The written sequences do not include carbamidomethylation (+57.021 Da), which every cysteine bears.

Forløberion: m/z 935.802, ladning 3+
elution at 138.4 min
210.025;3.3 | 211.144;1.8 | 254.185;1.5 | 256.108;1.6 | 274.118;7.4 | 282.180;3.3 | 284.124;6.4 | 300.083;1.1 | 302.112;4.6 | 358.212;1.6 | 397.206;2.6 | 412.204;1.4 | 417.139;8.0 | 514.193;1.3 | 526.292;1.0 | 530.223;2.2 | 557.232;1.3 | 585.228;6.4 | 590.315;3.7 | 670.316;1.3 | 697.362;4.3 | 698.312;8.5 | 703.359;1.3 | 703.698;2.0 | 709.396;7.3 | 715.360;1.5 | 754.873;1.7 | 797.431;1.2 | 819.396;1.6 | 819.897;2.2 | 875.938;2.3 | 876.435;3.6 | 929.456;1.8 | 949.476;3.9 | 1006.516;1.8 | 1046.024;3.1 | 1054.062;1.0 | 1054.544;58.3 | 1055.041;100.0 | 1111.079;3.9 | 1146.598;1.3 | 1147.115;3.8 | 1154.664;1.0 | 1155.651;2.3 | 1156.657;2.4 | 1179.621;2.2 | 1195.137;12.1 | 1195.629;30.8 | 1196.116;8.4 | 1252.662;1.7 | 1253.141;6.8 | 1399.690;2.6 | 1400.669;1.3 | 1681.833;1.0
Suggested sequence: N[Deamidated]WDPAIPLFLEDVDEQGRPPPSVGR
Certainty: confident, 98%
Runners-up: -
Molecular formula: C126H189N33O40 | Monoisotopic mass: 2804.3770 Da | Bond coverage: 12 of 24 | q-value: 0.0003 | Measured neutral mass: 2804.384 Da
Fragment assignments:
mz,ion
709.396,y7
1179.621,y11
590.315,y11^2
697.362,y13^2
754.873,y14^2
819.396,y15^2
875.938,y16^2
949.476,y17^2
1054.544,y19^2
1111.079,y20^2
1146.598,y21^2
1195.137,y22^2
302.112,b2
417.139,b3
514.193,b4
585.228,b5
698.312,b6
1046.024,y19-NH3^2
274.118,a2
557.232,a5
670.316,a6
211.144,int IP
282.180,int PAI
284.124,int DPA
358.212,int PLF
397.206,int DPAI
715.360,int PLFLED
819.897,y15^2 isotope
876.435,y16^2 isotope
1055.041,y19^2 isotope
1195.629,y22^2 isotope

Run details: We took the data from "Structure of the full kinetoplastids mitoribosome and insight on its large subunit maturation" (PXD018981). Organisms in this study: Leishmania tarentolae and Trypanosoma cruzi cruzi. Proteolysis was carried out with trypsin. The mass spectrometer used for acquisition was Q Exactive.